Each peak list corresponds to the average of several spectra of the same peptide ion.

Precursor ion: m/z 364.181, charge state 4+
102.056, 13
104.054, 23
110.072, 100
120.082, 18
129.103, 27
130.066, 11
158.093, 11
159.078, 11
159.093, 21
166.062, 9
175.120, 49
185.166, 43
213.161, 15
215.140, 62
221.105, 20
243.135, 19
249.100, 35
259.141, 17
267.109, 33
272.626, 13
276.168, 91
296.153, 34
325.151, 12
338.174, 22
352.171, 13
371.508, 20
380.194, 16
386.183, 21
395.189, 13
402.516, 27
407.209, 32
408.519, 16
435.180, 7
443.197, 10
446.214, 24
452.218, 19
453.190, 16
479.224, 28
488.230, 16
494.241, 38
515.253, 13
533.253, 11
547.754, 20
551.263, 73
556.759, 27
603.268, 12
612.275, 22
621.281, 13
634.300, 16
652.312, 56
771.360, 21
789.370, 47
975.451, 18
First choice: VLEHWHTGSMTR
Assignment confidence: firm
Elemental formula: C63H96N20O18S
Protein match: Periplasmic nitrate reductase (napA, P33937)
Location: 721-732
Protein's organism: Escherichia coli
Order not shown by the fragments: V1-L2
Matched peaks: 110.072 H immonium, 276.168 y(2), 551.263 y(5), 215.140 internal-LE-CO, 652.312 y(6), 175.120 y(1), 789.370 y(7), 185.166 a(2), 494.241 y(4), 249.100 internal-EH-H2O, 267.109 internal-EH, 407.209 y(3), 479.224 y(8)-H2O++, 556.759 y(9)++, 104.054 M immonium, 612.275 y(10)-H2O++, 386.183 y(7)-H2O++, 159.093 W immonium, 771.360 y(7)-H2O, 547.754 y(9)-H2O++, 371.508 y(9)+++, 243.135 internal-LE, 975.451 y(8), 259.141 y(2)-NH3, 488.230 y(8)++, 380.194 internal-LEH, 634.300 y(6)-H2O, 453.190 internal-EHW, 213.161 b(2), 102.056 E immonium, 621.281 y(10)++, 395.189 y(7)++, 515.253 b(9)-H2O++, 158.093 y(1)-NH3, 159.078 internal-TG, 533.253 y(5)-H2O, 435.180 internal-EHW-H2O

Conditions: The sample is from Escherichia coli. The peptide ions were fragmented by HCD.